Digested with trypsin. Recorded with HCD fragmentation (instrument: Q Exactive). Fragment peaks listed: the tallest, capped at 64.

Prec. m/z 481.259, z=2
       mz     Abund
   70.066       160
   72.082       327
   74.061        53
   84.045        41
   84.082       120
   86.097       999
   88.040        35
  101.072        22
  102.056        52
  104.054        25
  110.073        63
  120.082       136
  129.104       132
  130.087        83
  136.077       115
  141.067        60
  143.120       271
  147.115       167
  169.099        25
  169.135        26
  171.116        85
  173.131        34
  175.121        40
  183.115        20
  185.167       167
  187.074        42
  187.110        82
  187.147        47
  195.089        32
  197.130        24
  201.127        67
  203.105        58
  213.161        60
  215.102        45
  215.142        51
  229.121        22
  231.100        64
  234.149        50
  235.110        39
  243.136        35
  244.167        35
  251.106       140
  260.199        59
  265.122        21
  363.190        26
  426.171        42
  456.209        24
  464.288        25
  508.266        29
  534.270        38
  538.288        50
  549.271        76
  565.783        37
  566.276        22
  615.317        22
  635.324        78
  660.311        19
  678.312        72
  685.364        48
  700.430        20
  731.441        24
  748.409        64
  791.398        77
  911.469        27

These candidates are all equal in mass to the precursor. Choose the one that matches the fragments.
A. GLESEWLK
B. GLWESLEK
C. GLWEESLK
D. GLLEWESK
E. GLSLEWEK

Answer: D

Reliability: 99%
Matched peaks:
147.115  y1
234.149  y2
363.190  y3
549.271  y4
678.312  y5
791.398  y6
171.116  b2
129.104  y1-H2O
130.087  y1-NH3
660.311  y5-H2O
143.120  a2
84.045  E-H2O immonium
84.082  K-NH3 immonium
86.097  L/I immonium
102.056  E immonium